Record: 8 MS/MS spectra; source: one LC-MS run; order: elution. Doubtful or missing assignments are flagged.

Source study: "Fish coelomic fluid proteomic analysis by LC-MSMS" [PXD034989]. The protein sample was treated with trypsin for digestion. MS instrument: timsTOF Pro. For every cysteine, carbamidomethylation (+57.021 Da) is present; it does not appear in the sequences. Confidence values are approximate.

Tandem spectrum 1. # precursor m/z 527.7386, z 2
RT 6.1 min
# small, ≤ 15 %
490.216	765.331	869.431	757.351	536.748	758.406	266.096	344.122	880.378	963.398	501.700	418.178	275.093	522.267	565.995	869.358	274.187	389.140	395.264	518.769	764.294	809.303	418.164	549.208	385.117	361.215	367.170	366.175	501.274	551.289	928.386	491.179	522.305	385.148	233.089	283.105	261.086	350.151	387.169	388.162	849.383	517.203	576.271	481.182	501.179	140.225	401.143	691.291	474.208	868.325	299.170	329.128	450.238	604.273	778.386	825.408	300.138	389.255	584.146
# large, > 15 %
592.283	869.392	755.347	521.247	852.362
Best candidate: GQNYACSVR (99%)
Interpreted peaks: 592.283 [y5], 869.392 [y7], 755.347 [y6], 521.247 [y4], 852.362 [y7-NH3], 490.216 [y8-H2O^2], 274.187 [y2], 361.215 [y3], 283.105 [b3-NH3], 517.203 [b5-NH3]

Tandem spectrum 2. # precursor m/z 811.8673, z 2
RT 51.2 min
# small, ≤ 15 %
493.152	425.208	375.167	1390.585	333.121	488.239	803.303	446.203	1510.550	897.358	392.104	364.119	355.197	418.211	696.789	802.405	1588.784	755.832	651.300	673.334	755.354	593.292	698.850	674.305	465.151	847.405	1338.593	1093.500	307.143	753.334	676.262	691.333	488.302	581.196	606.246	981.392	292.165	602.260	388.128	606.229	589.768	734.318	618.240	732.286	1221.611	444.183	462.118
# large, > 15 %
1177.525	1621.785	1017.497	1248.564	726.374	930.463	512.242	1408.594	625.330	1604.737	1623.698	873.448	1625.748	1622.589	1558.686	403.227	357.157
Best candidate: LTCACSGFTLSSYR (99%)
Interpreted peaks: 1177.525 [y10], 1017.497 [y9], 1248.564 [y11], 726.374 [y6], 930.463 [y8], 512.242 [y4], 1408.594 [y12], 625.330 [y5], 873.448 [y7], 357.157 [b3-H2O], 493.152 [internal TCAC], 425.208 [y3], 375.167 [b3], 1390.585 [y12-H2O], 333.121 [internal TCA], 446.203 [b4], 897.358 [b8], 392.104 [internal CAC], 418.211 [a4], 606.229 [b5], 732.286 [b7-H2O]

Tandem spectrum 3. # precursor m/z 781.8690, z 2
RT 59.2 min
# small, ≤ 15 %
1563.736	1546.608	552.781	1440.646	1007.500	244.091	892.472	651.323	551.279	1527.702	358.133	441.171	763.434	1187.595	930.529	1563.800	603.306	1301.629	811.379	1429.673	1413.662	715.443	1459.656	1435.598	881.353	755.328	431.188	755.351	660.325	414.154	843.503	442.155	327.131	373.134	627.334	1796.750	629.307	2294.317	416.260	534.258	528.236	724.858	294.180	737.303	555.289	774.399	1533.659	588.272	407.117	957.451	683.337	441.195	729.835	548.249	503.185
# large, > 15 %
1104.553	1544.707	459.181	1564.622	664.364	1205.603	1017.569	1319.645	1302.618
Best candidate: NENTPDEVIQEFK (99%)
Interpreted peaks: 1104.553 [y9], 459.181 [b4], 664.364 [y5], 1205.603 [y10], 1319.645 [y11], 1302.618 [y11-NH3], 552.781 [y9^2], 1007.500 [y8], 244.091 [b2], 892.472 [y7], 651.323 [y11-H2O^2], 551.279 [y4], 358.133 [b3], 441.171 [b4-H2O], 763.434 [y6], 1187.595 [y10-H2O], 603.306 [y10^2], 1301.629 [y11-H2O], 881.353 [b8-H2O], 431.188 [a4], 660.325 [y11^2], 442.155 [b4-NH3], 534.258 [y4-NH3], 294.180 [y2], 441.195 [internal PDEV]
Likely co-fragmented peptide: GDGFGISSQTVVVAAR, charge 2, m/z 782.41; its peaks: 416.260 [y4], 715.443 [y7], 843.503 [y8], 930.529 [y9], 1017.569 [y10]

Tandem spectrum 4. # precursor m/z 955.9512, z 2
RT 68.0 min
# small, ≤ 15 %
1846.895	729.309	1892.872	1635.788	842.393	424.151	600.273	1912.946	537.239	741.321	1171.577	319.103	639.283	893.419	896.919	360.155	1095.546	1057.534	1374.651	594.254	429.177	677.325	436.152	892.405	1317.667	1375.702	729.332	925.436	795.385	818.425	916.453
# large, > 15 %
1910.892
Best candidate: FEM(ox)LGFNTLLESHNDK (90%)
Interpreted peaks: 1910.892 [precursor], 729.309 [y6], 842.393 [y7], 424.151 [b3], 600.273 [y5], 537.239 [b4], 741.321 [b6], 360.155 [b3-CH4SO], 1374.651 [y12], 594.254 [b5], 677.325 [b6-CH4SO]

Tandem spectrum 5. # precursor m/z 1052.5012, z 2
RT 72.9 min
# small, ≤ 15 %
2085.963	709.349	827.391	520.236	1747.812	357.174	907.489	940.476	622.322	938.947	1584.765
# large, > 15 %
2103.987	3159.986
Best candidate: DLQYLEELCLCHNQIR (90%)
Interpreted peaks: 2103.987 [precursor], 827.391 [y6], 520.236 [b4], 1747.812 [y13], 357.174 [b3], 940.476 [y7], 1584.765 [y12]

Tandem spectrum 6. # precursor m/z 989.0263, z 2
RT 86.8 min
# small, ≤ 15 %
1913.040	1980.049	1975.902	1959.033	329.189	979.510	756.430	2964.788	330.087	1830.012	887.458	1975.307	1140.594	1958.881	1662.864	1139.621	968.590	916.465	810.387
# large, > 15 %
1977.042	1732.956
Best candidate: M(ox)PPPDDLNLLVQLSVPGR (90%)
Interpreted peaks: 1977.042 [precursor], 1732.956 [y16], 329.189 [y3], 756.430 [y7], 1830.012 [y17], 968.590 [y9]

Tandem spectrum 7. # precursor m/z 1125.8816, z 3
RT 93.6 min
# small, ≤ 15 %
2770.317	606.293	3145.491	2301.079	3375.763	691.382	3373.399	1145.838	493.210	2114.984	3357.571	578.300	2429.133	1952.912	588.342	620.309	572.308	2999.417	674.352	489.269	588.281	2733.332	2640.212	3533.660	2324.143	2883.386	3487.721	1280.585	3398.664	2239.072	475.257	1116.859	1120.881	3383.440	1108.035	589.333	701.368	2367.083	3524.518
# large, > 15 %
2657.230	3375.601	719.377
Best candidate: MVFDLLPMQSVYPYSVEDKPECISFQPR (90%)
Interpreted peaks: 2657.230 [y22], 3375.601 [precursor], 719.377 [b6], 2770.317 [y23], 606.293 [b5], 3145.491 [y26], 2301.079 [y19], 691.382 [a6], 493.210 [b4], 2114.984 [b18], 578.300 [a5], 2429.133 [y20], 489.269 [internal FDLL], 588.281 [b5-H2O], 2640.212 [y22-NH3], 2883.386 [y24], 1280.585 [y21^2], 475.257 [internal VFDL], 701.368 [b6-H2O]

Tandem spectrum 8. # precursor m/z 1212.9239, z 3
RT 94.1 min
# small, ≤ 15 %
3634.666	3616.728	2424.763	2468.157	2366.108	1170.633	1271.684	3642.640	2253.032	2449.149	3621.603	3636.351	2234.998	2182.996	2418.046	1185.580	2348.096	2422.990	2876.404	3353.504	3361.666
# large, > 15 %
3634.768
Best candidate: EFLGQSVDNLHGYFQNGFQAITPIGDQVLEATK (60%)
Interpreted peaks: 2366.108 [b21], 1170.633 [y11], 1271.684 [y12], 2253.032 [b20], 2449.149 [b22-H2O], 2234.998 [b20-H2O], 2348.096 [b21-H2O], 2876.404 [y26]